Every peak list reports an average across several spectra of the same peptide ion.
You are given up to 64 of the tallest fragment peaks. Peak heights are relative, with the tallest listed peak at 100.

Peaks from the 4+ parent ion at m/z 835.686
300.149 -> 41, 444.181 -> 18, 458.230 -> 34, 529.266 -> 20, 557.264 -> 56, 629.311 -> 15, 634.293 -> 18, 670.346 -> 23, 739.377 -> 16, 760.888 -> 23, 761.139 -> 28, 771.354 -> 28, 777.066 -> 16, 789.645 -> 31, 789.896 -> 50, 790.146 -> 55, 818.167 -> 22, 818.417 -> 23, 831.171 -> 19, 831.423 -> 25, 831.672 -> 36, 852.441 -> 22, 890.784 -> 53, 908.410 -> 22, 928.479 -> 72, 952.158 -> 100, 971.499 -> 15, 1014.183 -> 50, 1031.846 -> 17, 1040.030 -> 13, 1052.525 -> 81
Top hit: ALDWAIDNLLHHGDTLVVVHVLHHGAEETK
Assignment confidence: 0.90
Modified residues: none
Chemical formula: C150H231N43O44
Monoisotopic mass: 3338.7160 Da
Matched intensity: 83%
Residues the ladder does not order: A1-L2, N8-V19, H20-L22, G25-K30
Ions assigned: 300.149 b3, 529.266 a5, 557.264 b5, 629.311 y11++, 634.293 y6, 670.346 b6, 760.888 y27++++, 761.139 y27++++ isotope, 771.354 y7, 789.645 y28++++, 789.896 y28++++ isotope, 790.146 y28++++ 2nd isotope, 831.171 parent-H2O++++, 831.423 parent-NH3++++, 831.672 parent-NH3++++ isotope, 852.441 y23+++, 890.784 y24+++, 908.410 y8, 928.479 y25+++, 952.158 y26+++, 1014.183 y27+++, 1052.525 y28+++

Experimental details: The origin of the sample is Zea mays. Frag. method: CID.